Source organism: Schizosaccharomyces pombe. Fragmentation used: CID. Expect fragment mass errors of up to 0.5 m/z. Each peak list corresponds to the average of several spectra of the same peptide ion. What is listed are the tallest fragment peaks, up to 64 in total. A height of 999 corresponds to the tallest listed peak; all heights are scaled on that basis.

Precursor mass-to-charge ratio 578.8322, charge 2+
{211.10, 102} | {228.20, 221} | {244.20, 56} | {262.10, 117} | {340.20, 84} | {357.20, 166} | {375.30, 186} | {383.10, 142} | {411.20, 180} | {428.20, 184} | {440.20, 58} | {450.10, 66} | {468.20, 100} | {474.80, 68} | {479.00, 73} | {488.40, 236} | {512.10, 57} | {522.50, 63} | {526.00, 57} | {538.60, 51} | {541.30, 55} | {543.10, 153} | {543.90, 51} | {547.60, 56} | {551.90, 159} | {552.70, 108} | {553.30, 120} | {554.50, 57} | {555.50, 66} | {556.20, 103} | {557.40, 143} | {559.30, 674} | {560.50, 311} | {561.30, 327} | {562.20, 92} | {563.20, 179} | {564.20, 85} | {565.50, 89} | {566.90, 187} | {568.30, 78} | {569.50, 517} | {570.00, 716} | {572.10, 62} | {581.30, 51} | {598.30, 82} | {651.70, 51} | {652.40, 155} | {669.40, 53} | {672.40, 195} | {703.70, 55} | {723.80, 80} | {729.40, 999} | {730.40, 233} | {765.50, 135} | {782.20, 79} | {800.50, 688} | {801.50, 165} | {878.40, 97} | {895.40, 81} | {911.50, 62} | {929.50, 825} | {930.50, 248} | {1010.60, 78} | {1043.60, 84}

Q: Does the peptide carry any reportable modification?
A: No, there is none to report.

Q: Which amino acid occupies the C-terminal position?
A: That is lysine (K).

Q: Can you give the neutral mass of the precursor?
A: Taking the proton mass 1.00728 off the m/z and then multiplying by 2 gives 1155.650 Da.

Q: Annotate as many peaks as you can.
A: 211.10 [b(2)-NH3], 228.20 [b(2)], 244.20 [y(2)-H2O], 262.10 [y(2)], 340.20 [b(3)-NH3], 357.20 [b(3)], 375.30 [y(3)], 411.20 [b(4)-NH3], 428.20 [b(4)], 468.20 [b(5)-NH3], 488.40 [y(4)], 522.50 [y(10)^2+], 541.30 [y(5)-H2O], 559.30 [y(5)], 570.00 [precursor-H2O^2+], 581.30 [b(6)-NH3], 598.30 [b(6)], 652.40 [b(7)-NH3], 669.40 [b(7)], 672.40 [y(6)], 729.40 [y(7)], 730.40 [y(7) M+1], 765.50 [b(8)-NH3], 800.50 [y(8)], 801.50 [y(8) M+1], 878.40 [b(9)-NH3], 895.40 [b(9)], 911.50 [y(9)-H2O], 929.50 [y(9)], 930.50 [y(9) M+1], 1010.60 [b(10)], 1043.60 [y(10)]

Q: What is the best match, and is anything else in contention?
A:
  LNEAGIALLDK, probability 99%

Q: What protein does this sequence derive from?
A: Hsp70 nucleotide exchange factor fes1 (fes1, O43030), residues 158 to 168.

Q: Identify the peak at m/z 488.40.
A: Peak m/z 488.40 -> y(4): the last 4 residues (LLDK), charge 1+.

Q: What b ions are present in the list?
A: b2, b3, b4, b6, b7, b9 and b10.